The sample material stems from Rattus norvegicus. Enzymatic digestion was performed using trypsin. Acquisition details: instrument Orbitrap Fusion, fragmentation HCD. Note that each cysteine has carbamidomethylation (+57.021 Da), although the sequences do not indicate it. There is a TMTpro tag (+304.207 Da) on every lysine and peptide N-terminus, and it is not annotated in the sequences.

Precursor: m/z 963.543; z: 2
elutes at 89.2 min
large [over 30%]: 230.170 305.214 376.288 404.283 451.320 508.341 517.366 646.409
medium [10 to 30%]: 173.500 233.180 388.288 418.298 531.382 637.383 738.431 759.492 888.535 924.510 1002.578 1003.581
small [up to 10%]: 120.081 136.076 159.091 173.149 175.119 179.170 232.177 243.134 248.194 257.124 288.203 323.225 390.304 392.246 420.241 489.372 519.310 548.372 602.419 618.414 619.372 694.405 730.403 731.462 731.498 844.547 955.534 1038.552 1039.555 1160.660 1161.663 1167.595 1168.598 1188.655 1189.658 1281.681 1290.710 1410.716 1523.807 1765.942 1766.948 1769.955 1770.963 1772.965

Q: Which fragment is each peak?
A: y1 +K 451.32; y2 +G 508.34; y3 +E 637.38; y4 +T 738.43; y5 +W 924.51; y6 +N 1038.55; y7 +E 1167.60; b1 +V 404.28; b2 +I 517.37; b3 +E 646.41; b4 +L 759.49; b5 +E 888.54; b6 +N 1002.58; b7 +W 1188.66; y3-H2O 619.37; a1 376.29; a2 489.37; a3 618.41; a4 731.50; a7 1160.66; internal IE 243.13; immonium W 159.09; whole tag 305.21; b6 M+1 1003.58; y6 M+1 1039.56; a7 M+1 1161.66

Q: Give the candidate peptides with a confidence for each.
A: VIELENWTEGK
Probability: 0.99

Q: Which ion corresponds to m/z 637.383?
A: Ion: y3. m/z: 637.383. Corresponds to the last 3 residues (EGK), charge 1+.

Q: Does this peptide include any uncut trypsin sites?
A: There are none.

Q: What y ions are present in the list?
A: y1, y2, y3, y4, y5, y6 and y7.

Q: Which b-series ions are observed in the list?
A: b1, b2, b3, b4, b5, b6 and b7.